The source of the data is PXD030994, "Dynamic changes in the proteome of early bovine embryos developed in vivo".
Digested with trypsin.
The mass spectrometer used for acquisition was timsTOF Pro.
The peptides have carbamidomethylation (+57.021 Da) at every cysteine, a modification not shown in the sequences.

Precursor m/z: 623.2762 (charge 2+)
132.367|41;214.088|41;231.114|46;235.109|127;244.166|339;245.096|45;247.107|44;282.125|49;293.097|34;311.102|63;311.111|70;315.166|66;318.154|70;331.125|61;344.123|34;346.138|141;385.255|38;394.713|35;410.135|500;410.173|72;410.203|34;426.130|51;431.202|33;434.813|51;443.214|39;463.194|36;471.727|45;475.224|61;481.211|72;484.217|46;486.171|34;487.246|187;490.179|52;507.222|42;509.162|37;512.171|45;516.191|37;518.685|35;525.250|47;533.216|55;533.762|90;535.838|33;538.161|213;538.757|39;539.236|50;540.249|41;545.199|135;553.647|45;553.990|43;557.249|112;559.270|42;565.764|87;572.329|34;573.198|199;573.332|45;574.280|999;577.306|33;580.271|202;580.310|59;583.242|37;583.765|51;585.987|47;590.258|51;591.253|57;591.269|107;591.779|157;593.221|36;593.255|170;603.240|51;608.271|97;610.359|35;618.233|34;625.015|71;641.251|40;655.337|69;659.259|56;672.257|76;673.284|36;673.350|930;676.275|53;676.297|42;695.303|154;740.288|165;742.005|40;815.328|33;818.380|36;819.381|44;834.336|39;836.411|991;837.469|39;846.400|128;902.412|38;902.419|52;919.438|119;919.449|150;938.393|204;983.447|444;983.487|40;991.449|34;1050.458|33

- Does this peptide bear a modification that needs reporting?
  Yes. Mods: oxidation on M3.

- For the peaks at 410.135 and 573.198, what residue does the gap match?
  The distance between the peaks is 163.063, which fits the residue mass of tyrosine (Y), 163.063.

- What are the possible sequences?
  1. DFM[+15.9949]YVSQDPK | near certain, 99%

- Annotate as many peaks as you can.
  - 235.109: a2
- 244.166: y2
- 245.096: b2-H2O
- 315.166: internal VSQ
- 331.125: internal SQD
- 346.138: b3-CH4SO
- 410.135: b3
- 410.173: internal M[+15.9949]YV
- 410.203: y7-NH3++
- 487.246: y4
- 533.762: y9-CH4SO++
- 545.199: a4
- 557.249: y5-NH3
- 565.764: y9++
- 573.198: b4
- 574.280: y5
- 608.271: b5-CH4SO
- 655.337: y6-H2O
- 672.257: b5
- 673.350: y6
- 695.303: b6-CH4SO
- 819.381: y7-NH3
- 836.411: y7
- 919.449: y8-CH4SO
- 983.447: y8

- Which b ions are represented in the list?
  b3, b4 and b5.

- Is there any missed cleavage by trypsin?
  No missed sites.

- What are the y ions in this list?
  y2, y4, y5, y6, y7, y8 and y9.